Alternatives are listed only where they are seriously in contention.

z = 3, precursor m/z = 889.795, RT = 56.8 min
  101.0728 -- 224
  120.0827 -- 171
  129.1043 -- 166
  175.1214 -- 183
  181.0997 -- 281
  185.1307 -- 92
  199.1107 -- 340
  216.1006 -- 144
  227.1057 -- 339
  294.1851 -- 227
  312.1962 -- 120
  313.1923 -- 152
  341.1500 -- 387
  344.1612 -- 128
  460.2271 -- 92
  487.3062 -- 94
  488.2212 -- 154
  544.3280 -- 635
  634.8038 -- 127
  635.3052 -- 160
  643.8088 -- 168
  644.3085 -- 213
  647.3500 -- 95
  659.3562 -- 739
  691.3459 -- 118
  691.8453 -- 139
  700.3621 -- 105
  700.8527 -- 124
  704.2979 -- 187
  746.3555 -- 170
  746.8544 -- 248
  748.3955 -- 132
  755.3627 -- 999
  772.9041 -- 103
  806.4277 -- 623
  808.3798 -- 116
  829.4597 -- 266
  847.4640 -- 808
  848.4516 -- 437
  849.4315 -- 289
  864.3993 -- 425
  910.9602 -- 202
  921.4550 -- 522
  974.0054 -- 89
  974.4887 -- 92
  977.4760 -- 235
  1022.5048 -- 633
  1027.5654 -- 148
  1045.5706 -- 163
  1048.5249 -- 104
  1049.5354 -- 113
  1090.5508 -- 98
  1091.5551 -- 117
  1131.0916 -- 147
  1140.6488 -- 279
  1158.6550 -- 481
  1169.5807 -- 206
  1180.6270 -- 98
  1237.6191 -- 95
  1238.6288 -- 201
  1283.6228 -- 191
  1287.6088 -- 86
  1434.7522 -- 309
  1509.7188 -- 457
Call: FKELETVPTIPENFTDFN(deam)GGAAIR (prob. 0.99)
Elemental formula: C121H183N29O39
Calculated mass: 2666.3228 Da
Explained intensity: 68%
Backbone bonds with an ion: 14 of 23
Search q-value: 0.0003
Observed mass: 2666.363 Da
Residues whose order the peaks leave open: F1-E5, P8-T9, P11-E12, G20-I23
Annotation:
  101.0728 -- 224 "?"
  120.0827 -- 171 "F immonium"
  129.1043 -- 166 "?"
  175.1214 -- 183 "y1"
  181.0997 -- 281 "int PT-H2O"
  185.1307 -- 92 "int AI"
  199.1107 -- 340 "int PT"
  216.1006 -- 144 "?"
  227.1057 -- 339 "int PE"
  294.1851 -- 227 "int PTI-H2O"
  312.1962 -- 120 "int PTI"
  313.1923 -- 152 "int GAAI"
  341.1500 -- 387 "int PEN"
  344.1612 -- 128 "?"
  460.2271 -- 92 "?"
  487.3062 -- 94 "y5"
  488.2212 -- 154 "int PENF"
  544.3280 -- 635 "y6"
  634.8038 -- 127 "?"
  635.3052 -- 160 "?"
  643.8088 -- 168 "?"
  644.3085 -- 213 "?"
  647.3500 -- 95 "b5"
  659.3562 -- 739 "y7"
  691.3459 -- 118 "?"
  691.8453 -- 139 "?"
  700.3621 -- 105 "?"
  700.8527 -- 124 "?"
  704.2979 -- 187 "int PENFTD"
  746.3555 -- 170 "y14-H2O^2"
  746.8544 -- 248 "y14-NH3^2"
  748.3955 -- 132 "b6"
  755.3627 -- 999 "y14^2"
  772.9041 -- 103 "?"
  806.4277 -- 623 "y8"
  808.3798 -- 116 "?"
  829.4597 -- 266 "b7-H2O"
  847.4640 -- 808 "b7"
  848.4516 -- 437 "?"
  849.4315 -- 289 "?"
  864.3993 -- 425 "?"
  910.9602 -- 202 "y17^2"
  921.4550 -- 522 "y9"
  974.0054 -- 89 "?"
  974.4887 -- 92 "?"
  977.4760 -- 235 "?"
  1022.5048 -- 633 "y10"
  1027.5654 -- 148 "b9-H2O"
  1045.5706 -- 163 "b9"
  1048.5249 -- 104 "?"
  1049.5354 -- 113 "?"
  1090.5508 -- 98 "?"
  1091.5551 -- 117 "?"
  1131.0916 -- 147 "?"
  1140.6488 -- 279 "b10-H2O"
  1158.6550 -- 481 "b10"
  1169.5807 -- 206 "y11"
  1180.6270 -- 98 "?"
  1237.6191 -- 95 "?"
  1238.6288 -- 201 "?"
  1283.6228 -- 191 "y12"
  1287.6088 -- 86 "?"
  1434.7522 -- 309 "?"
  1509.7188 -- 457 "y14"

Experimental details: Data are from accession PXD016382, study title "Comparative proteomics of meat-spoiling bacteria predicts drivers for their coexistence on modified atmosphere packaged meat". Sample details: material: bacterial cells; medium: meat simulation medium; time: exponential growth phase. Enzyme used for proteolysis: trypsin. MS/MS on Q Exactive HF-X, fragmentation by HCD.